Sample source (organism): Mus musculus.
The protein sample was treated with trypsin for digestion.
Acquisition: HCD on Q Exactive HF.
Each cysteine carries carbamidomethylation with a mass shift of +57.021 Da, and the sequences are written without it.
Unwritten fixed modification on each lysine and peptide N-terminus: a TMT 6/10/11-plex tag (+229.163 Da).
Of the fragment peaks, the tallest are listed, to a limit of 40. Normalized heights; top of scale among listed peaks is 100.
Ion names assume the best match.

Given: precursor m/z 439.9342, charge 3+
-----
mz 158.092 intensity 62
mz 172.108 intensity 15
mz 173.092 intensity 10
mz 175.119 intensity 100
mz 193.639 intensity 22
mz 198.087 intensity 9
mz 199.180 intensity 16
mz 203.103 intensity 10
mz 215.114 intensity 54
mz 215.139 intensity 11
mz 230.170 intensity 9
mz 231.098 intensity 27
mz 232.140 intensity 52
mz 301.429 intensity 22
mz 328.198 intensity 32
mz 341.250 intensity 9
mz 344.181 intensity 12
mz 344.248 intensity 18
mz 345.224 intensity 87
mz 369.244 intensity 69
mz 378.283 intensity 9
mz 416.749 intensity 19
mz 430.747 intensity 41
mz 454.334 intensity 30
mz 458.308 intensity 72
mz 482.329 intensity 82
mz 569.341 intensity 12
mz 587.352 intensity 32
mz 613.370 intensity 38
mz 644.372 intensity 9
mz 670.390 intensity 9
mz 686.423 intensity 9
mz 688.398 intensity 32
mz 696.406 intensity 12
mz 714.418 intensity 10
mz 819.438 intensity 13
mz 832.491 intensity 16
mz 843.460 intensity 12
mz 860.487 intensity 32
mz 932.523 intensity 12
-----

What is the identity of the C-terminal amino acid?
It is arginine (R).

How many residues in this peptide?
9 residues in total.

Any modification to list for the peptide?
Nope.

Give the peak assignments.
175.119  y1 +R
232.140  y2 +G
345.224  y3 +L
458.308  y4 +I
587.352  y5 +E
688.398  y6 +T
819.438  y7 +M
932.523  y8 +L
193.639  b1^2+ +R
860.487  b5
430.747  b5^2+
158.092  y1-17
215.114  y2-17
328.198  y3-17
569.341  y5-18
670.390  y6-18
482.329  b2-17
613.370  b3-17
714.418  b4-17
843.460  b5-17
832.491  a5
203.103  int(TE-28)
231.098  int(TE)
344.181  int(TEI)
230.170  tag ion

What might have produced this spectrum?
RLMTEILGR (confidence 99%)

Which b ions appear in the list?
b1 and b5.

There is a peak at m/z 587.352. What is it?
m/z 587.352 = y5; the last 5 residues (EILGR), charge 1+.

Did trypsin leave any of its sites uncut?
1 in total, after R1.